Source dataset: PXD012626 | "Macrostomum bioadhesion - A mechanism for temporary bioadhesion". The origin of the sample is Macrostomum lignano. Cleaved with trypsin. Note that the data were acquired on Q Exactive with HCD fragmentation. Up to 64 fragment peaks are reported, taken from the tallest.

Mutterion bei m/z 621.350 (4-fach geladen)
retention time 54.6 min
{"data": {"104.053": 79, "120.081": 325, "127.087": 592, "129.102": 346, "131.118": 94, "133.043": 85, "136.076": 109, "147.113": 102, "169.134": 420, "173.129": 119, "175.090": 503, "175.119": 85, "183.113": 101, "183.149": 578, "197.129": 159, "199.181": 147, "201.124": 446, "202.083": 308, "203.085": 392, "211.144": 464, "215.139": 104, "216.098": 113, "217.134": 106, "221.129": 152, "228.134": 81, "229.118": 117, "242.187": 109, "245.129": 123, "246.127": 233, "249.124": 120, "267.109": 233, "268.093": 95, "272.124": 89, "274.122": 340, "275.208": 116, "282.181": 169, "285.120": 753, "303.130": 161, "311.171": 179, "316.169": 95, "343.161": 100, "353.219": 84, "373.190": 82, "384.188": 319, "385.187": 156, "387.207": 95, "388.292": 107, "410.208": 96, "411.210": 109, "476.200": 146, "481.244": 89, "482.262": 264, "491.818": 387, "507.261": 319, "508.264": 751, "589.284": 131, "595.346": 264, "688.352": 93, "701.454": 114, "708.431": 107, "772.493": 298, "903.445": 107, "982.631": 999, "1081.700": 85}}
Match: AMIC(+57.02)IVTNPVNSTVPIAAEILKK
Confidence in the match: 0.99
Molecular formula: C110H192N28O32S2 | Intensity explained: 44% | Cleavages seen: 13 of 22 | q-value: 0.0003
Annotation:
* 147.113 = y1+
* 275.208 = y2+
* 388.292 = y3+
* 701.454 = y6+
* 772.493 = y7+
* 982.631 = y9+
* 491.818 = y9++
* 1081.700 = y10+
* 203.085 = b2+
* 316.169 = b3+
* 476.200 = b4+
* 589.284 = b5+
* 688.352 = b6+
* 903.445 = b8+
* 129.102 = y1-H2O+
* 175.090 = a2+
* 272.124 = internal-AAE
* 282.181 = internal-PIA
* 285.120 = internal-NST-H2O
* 303.130 = internal-NST
* 311.171 = internal-NPV
* 353.219 = internal-PIAA
* 373.190 = internal-C(+57.02)IV
* 387.207 = internal-IC(+57.02)I
* 482.262 = internal-PIAAE
* 595.346 = internal-PIAAEI
* 104.053 = imm(M)
* 133.043 = imm(C(cam))